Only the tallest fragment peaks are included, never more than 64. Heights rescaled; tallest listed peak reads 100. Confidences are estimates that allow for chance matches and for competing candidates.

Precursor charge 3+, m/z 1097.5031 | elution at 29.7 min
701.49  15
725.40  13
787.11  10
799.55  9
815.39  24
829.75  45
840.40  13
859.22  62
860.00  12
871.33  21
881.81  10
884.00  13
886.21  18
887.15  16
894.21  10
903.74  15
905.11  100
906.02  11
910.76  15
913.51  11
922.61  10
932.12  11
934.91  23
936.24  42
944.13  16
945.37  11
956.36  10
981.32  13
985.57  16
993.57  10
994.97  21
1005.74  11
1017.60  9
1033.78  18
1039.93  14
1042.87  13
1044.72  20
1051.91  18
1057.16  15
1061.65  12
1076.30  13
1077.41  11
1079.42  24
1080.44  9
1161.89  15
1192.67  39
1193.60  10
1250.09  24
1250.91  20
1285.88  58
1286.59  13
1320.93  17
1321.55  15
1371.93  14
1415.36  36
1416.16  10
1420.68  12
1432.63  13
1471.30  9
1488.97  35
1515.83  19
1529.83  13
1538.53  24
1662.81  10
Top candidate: SQVFSTAADGQTQVEIKVC(+47.98)QGEREM(+15.99)AGDNK (likely, 70%)
Measured neutral mass: 3289.487 Da
What each peak is: 871.33: y15++, 936.24: y8+, 985.57: y17++, 1192.67: y21++, 1250.09: y22++, 1285.88: y23++, 1320.93: y24++ or b24++, 1321.55: b13+, 1371.93: y25++, 1415.36: y26++, 1420.68: b14+ or b26-H2O++, 1488.97: y27++, 1515.83: b28++, 1538.53: y28++, 1662.81: b16+

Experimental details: Derived from Chlorocebus aethiops. The sample: material: affinity-purified beta2 adrenergic receptor fractions, gel band; treatment: Galpha C-terminal peptide affinity purification; fraction: upper gel band (75 kDa, fractions 6-8). Enzyme used for proteolysis: trypsin. For these measurements the instrument was Orbitrap Fusion and fragmentation was done by CID. Fragment m/z values are accurate only to about 0.5.